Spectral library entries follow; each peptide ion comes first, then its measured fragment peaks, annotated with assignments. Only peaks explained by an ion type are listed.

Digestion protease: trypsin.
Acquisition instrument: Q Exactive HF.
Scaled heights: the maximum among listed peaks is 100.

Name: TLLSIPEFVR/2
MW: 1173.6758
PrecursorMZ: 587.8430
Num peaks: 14
175.118 6 y1
187.143 93 a2
201.122 3 int LS
215.138 62 b2
324.177 1 y5(2+)
328.221 6 b3
397.242 22 b4-H2O
415.251 3 b4
421.253 5 y3
630.321 3 y5-NH3
647.346 100 y5
760.429 13 y6
847.461 58 y7
960.544 61 y8
Confidence in the match: firm, 99%

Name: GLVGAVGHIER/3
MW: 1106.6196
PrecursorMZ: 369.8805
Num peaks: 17
143.117 86 a2
157.097 9 int VG
171.112 24 b2
175.118 66 y1
228.133 24 int VGA
277.655 20 y4(2+)
304.160 8 y2
306.165 29 y5(2+)
355.699 28 y6(2+)
391.220 4 y7(2+)
417.243 24 y3
419.728 75 y8(2+)
469.263 10 y9(2+)
554.302 15 y4
611.323 100 y5
710.391 24 y6
838.451 21 y8
Confidence in the match: firm, 99%

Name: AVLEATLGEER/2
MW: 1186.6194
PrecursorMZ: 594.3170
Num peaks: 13
143.117 70 a2
171.112 53 b2
175.118 58 y1
215.138 37 int TL
243.133 42 int LE
284.194 7 b3
304.160 23 y2
490.224 59 y4
603.308 14 y5
704.354 64 y6
775.391 100 y7
904.432 70 y8
1017.516 49 y9
Confidence in the match: firm, 99%